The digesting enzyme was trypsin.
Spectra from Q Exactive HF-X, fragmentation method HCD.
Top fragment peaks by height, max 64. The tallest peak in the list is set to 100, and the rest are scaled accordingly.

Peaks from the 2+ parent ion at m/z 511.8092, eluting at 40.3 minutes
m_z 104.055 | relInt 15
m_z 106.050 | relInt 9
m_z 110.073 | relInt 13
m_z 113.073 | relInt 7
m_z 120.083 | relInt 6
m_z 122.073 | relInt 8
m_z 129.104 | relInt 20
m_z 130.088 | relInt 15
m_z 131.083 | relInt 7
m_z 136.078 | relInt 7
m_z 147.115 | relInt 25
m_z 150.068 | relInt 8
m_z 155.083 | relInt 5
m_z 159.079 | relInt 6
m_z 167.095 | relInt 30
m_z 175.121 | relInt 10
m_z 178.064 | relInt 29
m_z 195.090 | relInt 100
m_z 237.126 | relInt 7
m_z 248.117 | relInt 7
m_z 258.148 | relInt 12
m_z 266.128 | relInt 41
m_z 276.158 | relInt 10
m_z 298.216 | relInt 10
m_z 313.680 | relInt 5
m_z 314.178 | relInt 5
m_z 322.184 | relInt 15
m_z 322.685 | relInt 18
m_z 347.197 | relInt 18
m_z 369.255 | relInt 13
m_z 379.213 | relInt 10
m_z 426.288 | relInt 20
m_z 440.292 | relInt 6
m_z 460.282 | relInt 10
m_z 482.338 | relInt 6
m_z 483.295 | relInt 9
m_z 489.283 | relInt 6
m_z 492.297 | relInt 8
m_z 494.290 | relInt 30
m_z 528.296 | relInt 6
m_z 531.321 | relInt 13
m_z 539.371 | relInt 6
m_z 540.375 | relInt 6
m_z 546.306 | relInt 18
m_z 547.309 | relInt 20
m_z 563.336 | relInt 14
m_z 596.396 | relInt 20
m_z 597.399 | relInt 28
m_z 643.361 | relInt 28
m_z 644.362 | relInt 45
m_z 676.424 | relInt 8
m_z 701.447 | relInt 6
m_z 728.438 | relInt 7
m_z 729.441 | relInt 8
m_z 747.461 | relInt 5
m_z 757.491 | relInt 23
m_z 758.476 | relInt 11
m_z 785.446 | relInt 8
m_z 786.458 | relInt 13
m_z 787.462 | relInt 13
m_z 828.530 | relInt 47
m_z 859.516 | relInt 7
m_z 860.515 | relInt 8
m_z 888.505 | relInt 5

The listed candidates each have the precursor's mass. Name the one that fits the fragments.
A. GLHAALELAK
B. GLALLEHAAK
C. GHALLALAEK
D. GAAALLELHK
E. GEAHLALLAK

Candidate C: GHALLALAEK.

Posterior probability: 99%
Marked peaks: 147.12: y(1)+; 276.16: y(2)+; 347.20: y(3)+; 460.28: y(4)+; 531.32: y(5)+; 757.49: y(7)+; 828.53: y(8)+; 483.30: y(9)++; 195.09: b(2)+; 266.13: b(3)+; 379.21: b(4)+; 492.30: b(5)+; 563.34: b(6)+; 676.42: b(7)+; 747.46: b(8)+; 129.10: y(1)-H2O+; 130.09: y(1)-NH3+; 258.15: y(2)-H2O+; 248.12: b(3)-H2O+; 167.10: a(2)+; 298.22: internal-ALL; 369.26: internal-ALLA; 110.07: immonium H